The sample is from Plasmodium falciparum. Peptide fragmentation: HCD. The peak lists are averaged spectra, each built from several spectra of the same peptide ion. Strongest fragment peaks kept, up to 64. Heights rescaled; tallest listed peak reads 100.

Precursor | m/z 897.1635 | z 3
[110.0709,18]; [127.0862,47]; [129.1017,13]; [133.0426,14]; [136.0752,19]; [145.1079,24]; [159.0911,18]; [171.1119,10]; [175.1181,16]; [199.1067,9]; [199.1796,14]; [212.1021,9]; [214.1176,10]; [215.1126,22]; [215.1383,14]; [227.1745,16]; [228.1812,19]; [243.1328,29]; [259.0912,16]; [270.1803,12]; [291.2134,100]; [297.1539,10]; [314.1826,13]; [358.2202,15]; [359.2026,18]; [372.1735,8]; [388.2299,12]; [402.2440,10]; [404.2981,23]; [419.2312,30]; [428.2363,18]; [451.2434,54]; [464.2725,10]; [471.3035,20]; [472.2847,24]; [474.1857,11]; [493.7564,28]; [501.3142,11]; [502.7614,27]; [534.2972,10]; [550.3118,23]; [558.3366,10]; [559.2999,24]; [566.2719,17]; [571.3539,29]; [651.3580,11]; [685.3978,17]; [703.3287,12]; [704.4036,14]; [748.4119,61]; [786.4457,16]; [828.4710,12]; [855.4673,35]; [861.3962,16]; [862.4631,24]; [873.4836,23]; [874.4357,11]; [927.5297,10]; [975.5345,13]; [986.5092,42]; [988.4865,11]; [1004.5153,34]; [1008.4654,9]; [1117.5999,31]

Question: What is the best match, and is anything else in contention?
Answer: (+144.10)-VDIVNTSMLLEELILNPTVC(+57.02)K(+144.10) (confidence 99%)

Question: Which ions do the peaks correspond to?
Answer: 291.2134 (y1); 451.2434 (y2); 550.3118 (y3); 651.3580 (y4); 748.4119 (y5); 975.5345 (y7); 359.2026 (b2); 472.2847 (b3); 571.3539 (b4); 685.3978 (b5); 786.4457 (b6); 873.4836 (b7); 1004.5153 (b8); 1117.5999 (b9); 855.4673 (b7-H2O); 986.5092 (b8-H2O); 171.1119 (int PT-CO); 199.1067 (int PT); 199.1796 (int LL-CO); 212.1021 (int NP); 214.1176 (int VN); 215.1383 (int LE-CO); 227.1745 (int LL); 243.1328 (int LE); 259.0912 (int EE); 358.2202 (int MLL); 372.1735 (int LEE); 133.0426 (immonium C(cam)); 145.1079 (whole tag)